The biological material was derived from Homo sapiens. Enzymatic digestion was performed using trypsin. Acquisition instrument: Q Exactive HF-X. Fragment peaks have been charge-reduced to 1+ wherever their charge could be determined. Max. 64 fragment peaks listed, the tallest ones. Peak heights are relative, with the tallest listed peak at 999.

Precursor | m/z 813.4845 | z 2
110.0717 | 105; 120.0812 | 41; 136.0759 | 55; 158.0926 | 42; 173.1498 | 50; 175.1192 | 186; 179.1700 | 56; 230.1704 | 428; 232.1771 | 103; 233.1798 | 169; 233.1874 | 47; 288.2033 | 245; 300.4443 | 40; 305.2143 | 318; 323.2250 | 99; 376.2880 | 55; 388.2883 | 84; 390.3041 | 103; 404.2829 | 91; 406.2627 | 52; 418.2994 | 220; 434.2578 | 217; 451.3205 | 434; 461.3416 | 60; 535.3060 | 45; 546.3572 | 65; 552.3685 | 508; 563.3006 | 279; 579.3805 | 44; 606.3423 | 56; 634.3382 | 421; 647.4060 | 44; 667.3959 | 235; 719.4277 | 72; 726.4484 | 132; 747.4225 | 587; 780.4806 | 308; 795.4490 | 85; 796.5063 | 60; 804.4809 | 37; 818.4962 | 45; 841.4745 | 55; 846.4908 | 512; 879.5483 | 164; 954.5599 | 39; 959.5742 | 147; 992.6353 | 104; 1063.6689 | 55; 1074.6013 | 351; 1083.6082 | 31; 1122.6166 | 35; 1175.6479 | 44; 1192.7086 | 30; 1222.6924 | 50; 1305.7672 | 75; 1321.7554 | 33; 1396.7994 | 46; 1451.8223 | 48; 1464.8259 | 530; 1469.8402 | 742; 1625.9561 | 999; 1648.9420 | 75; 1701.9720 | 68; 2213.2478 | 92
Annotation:
305.21	tag ion
406.26	a1
434.26	b1
451.32	y1
535.31	a2
552.37	y2
563.30	b2
606.34	a3
634.34	b3
667.40	y3
719.43	a4
747.42	b4
780.48	y4
804.48	precursor-H2O++
818.50	a5
846.49	b5
879.55	y5
959.57	b6
992.64	y6
1063.67	y7
1074.60	b7
1175.65	b8
1192.71	y8
1625.96	precursor
Candidate: [+304.2071]-EEALVLDTK[+304.2071] 99%
Modifications: a TMTpro tag on the N-terminus and a TMTpro tag on K9
Calculated mass: 1624.9533 Da
Bond coverage: 8 of 8
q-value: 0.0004
Protein: Protein unc-45 homolog B (UNC45B, Q8IWX7)
Precursor neutral mass: 1624.954 Da
Order not shown by the fragments: none